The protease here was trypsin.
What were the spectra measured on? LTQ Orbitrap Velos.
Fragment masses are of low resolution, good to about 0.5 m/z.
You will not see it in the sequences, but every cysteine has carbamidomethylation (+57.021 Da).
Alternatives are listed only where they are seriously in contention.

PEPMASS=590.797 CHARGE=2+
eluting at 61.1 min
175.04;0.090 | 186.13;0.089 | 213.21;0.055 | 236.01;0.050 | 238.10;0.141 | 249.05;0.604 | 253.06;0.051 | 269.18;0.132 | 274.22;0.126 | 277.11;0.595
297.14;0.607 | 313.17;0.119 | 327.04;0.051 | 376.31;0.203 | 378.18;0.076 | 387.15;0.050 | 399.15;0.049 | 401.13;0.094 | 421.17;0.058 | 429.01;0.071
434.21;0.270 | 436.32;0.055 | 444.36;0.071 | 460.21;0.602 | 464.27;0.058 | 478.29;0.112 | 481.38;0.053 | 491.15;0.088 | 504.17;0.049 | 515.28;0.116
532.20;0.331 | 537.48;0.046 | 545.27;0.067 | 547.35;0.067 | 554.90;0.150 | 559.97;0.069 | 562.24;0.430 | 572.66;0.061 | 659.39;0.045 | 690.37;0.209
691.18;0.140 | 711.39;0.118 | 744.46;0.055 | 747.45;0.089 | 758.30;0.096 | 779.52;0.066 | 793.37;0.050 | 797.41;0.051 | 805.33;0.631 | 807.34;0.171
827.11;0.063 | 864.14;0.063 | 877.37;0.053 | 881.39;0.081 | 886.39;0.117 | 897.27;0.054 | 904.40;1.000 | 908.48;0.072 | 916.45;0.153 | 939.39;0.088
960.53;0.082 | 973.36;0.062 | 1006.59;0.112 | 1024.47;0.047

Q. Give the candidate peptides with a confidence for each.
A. LYVDQQCVR [very strong]

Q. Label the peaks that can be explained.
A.
175.04	y1
249.05	a2
274.22	y2
277.11	b2
376.31	b3
434.21	y3
491.15	b4
545.27	y4-NH3
562.24	y4
690.37	y5
747.45	b6
805.33	y6
886.39	y7-H2O
904.40	y7
1006.59	b8

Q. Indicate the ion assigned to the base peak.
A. Assignment for m/z 904.40: y7, i.e. the last 7 residues (VDQQCVR), charge 1+.

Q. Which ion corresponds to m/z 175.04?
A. The peak at m/z 175.04 is the ion y1, which here means the last residue (R), charge 1+.

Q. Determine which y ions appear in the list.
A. y1, y2, y3, y4, y5, y6 and y7.

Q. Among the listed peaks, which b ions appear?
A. b2, b3, b4, b6 and b8.